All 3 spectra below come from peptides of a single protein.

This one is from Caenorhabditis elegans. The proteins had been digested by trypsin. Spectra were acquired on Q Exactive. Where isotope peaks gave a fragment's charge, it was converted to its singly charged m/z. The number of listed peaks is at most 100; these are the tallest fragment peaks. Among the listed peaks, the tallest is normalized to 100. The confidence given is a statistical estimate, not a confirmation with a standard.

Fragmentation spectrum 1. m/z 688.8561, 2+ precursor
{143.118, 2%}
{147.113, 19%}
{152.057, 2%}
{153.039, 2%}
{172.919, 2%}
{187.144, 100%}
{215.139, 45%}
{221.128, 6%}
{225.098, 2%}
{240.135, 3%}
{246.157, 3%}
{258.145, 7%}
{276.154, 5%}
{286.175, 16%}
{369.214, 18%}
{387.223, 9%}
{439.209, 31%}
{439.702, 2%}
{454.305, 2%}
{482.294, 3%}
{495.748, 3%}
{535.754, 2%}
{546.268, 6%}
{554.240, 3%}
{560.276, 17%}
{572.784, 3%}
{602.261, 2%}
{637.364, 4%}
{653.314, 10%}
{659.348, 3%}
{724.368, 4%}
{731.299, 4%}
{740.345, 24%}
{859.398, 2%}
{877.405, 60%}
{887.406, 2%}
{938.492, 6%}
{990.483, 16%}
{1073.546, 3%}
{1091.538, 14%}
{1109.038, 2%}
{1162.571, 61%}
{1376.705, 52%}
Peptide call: TLATIHSVDYEK
Confidence: 0.99
Fragment assignments: y1 = 147.113 | a2 = 187.144 | b2 = 215.139 | internal HS = 225.098 | y2-H2O = 258.145 | y2 = 276.154 | b3 = 286.175 | b4-H2O = 369.214 | b4 = 387.223 | y7++ = 439.209 | b5-H2O = 482.294 | y8++ = 495.748 | y9++ = 546.268 | y4 = 554.240 | y10-H2O++ = 572.784 | b6 = 637.364 | y5 = 653.314 | y6 = 740.345 | y7-H2O = 859.398 | y7 = 877.405 | b9 = 938.492 | y8 = 990.483 | y9 = 1091.538 | y10 = 1162.571 | precursor = 1376.705

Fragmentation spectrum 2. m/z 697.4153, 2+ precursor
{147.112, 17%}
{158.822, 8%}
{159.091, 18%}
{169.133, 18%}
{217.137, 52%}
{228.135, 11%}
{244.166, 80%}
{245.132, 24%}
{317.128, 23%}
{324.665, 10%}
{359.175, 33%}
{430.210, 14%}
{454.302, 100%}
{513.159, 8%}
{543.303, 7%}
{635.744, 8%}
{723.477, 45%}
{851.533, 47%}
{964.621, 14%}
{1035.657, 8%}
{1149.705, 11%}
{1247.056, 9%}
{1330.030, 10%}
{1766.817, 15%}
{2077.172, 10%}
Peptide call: IMNALQGLVPLPK
Confidence: 0.99
Fragment assignments: y1 = 147.112 | a2 = 217.137 | y2 = 244.166 | b2 = 245.132 | internal MNA = 317.128 | b3 = 359.175 | b4 = 430.210 | y4 = 454.302 | y7 = 723.477 | y8 = 851.533 | y9 = 964.621 | y10 = 1035.657 | y11 = 1149.705

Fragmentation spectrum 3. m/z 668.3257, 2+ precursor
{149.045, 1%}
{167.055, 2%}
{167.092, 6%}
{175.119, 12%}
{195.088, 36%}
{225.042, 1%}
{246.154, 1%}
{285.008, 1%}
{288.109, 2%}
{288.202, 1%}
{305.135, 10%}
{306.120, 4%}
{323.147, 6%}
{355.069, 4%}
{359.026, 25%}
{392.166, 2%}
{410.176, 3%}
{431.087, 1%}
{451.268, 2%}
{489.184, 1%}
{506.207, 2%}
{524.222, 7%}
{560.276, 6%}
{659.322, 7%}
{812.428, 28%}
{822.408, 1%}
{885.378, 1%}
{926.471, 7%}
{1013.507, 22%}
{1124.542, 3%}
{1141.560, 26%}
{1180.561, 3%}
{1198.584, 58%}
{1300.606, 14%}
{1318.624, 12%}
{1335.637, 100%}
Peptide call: HGQSNPTYYIR
Confidence: 0.99
Fragment assignments: a2 = 167.092 | y1 = 175.119 | b2 = 195.088 | y2 = 288.202 | b3-H2O = 305.135 | b3-NH3 = 306.120 | b3 = 323.147 | b4-H2O = 392.166 | b4 = 410.176 | y3 = 451.268 | b5-H2O = 506.207 | b5 = 524.222 | precursor-H2O++ = 659.322 | y6 = 812.428 | b8 = 885.378 | y7 = 926.471 | y8 = 1013.507 | y9-NH3 = 1124.542 | y9 = 1141.560 | y10-H2O = 1180.561 | y10 = 1198.584 | precursor = 1335.637

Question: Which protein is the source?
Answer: Acyl-CoA dehydrogenase family member 11 (acds-10, O01590).

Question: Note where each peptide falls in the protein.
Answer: HGQSNPTYYIR (256-266), IMNALQGLVPLPK (296-308), TLATIHSVDYEK (355-366).

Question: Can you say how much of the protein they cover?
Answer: The peptides include 36 of the 985 residues of the protein (4%).